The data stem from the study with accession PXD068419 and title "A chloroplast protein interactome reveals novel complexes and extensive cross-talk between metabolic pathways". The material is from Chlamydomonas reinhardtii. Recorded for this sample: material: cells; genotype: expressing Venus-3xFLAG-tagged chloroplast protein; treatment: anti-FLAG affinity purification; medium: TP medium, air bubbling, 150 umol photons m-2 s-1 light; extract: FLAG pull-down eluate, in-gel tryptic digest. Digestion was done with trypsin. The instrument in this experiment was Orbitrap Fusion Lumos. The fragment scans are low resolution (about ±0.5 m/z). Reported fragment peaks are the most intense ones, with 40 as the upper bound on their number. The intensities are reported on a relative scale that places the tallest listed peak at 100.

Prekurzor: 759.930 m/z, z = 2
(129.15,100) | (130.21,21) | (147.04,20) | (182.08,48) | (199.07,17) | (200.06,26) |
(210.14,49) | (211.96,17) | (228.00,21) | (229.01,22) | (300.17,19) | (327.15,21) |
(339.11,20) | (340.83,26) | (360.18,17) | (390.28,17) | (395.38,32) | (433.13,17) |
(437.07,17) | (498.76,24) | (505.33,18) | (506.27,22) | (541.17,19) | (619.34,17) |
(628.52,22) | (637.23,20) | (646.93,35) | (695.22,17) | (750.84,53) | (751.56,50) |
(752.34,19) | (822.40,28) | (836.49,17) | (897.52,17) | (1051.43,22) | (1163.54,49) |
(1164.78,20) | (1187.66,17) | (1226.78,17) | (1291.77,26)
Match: QVKLDIALDQTFK
ID confidence: 0.99
Modified residues: none; Chemical formula: C69H115N17O21; Cleavages seen: 6 of 12; Protein match: Nucleoplasmin-like domain-containing protein (CHLRE_12g551050v5, A0A2K3D658); Protein positions: 68-80; Organism: Chlamydomonas reinhardtii; Observed mass: 1517.845 Da; Residues the ladder does not order: Q1-V2, L4-I6, A7-D9, T11-F12
Peak labels: 129.15 is y1-H2O; 147.04 is y1; 200.06 is a2; 210.14 is b2-H2O; 228.00 is b2; 339.11 is b3-NH3; 395.38 is y3; 498.76 is b9^2+; 505.33 is y4-H2O; 506.27 is y4-NH3; 750.84 is prec-H2O^2+; 822.40 is y7; 1163.54 is y10; 1291.77 is y11